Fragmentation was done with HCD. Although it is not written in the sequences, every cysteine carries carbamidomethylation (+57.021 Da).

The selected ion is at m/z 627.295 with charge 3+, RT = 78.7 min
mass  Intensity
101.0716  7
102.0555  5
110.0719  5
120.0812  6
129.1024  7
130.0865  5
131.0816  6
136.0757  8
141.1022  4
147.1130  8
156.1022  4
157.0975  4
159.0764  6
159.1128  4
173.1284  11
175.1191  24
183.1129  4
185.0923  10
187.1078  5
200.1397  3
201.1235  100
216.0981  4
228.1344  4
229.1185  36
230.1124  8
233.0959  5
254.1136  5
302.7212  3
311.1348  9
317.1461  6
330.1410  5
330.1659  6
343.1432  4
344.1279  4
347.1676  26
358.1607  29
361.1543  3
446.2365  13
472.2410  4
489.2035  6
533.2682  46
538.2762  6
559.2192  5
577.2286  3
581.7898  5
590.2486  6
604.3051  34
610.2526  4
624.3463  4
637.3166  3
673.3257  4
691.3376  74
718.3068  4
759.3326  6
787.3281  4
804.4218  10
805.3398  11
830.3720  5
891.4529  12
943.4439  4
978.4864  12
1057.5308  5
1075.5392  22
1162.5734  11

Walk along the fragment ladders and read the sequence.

Precursor m/z = 627.295, charge = 3+, neutral mass = 1878.863 Da.

y series | from C-terminus | start H2O + H+ (19.018):
y1 175.1191: +156.1013 = R
y3 347.1676: +172.0485 = a gap that fits D + G (order open)
y4 446.2365: +99.0689 = V
y5 533.2682: +87.0317 = S
y6 604.3051: +71.0369 = A
y7 691.3376: +87.0325 = S
y8 804.4218: +113.0842 = L/I
y9 891.4529: +87.0311 = S
y10 978.4864: +87.0335 = S
y11 1075.5392: +97.0528 = P
y12 1162.5734: +87.0342 = S
MH+ - last y ion: 717.30 = residues not identified by this step

Here is the b series, read from the N-terminus and starting from a proton (1.007):
b2 229.1185: +228.1112 = a gap that fits D + L/I, or E + V, or M + P (order open)
b3 358.1607: +129.0422 = tentatively E
b4 489.2035: +131.0428 = M
b5 590.2486: +101.0451 = T
b6 718.3068: +128.0582 = Q
b7 805.3398: +87.0330 = S

Putting the steps together: <gap 228.1112><gap 129.0422>MTQSPSSLSASV<gap 172.0485>R. This is not a full sequence. Each L may be isoleucine.

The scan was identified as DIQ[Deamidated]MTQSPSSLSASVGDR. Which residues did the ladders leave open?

Gap 228.1112 -> DI (228.111)
Gap 129.0422 -> Q[Deamidated] (129.043)
Gap 172.0485 -> GD (172.048)
Peptide mass: 1878.863 Da (calculated).

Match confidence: 0.99
Annotated peaks: 101.07 immonium Q | 129.10 int VG-28 | 131.08 int SA-28 | 157.10 int VG | 159.08 int SA | 159.11 int SV-28 | 175.12 y1 | 185.09 int SP | 187.11 int SV | 201.12 a2 | 216.10 int QS | 229.12 b2 | 230.11 int TQ | 233.10 int MT | 317.15 int TQS | 330.14 y3-17 | 330.17 a3 | 343.14 int MTQ-18 | 347.17 y3 | 358.16 b3 | 361.15 int MTQ | 446.24 y4 | 472.24 int PSSLS | 489.20 b4 | 533.27 y5 | 538.28 y11^2+ | 581.79 y12^2+ | 590.25 b5 | 604.31 y6 | 673.33 y7-18 | 691.34 y7 | 718.31 b6 | 787.33 b7-18 | 804.42 y8 | 805.34 b7 | 891.45 y9 | 978.49 y10 | 1057.53 y11-18 | 1075.54 y11 | 1162.57 y12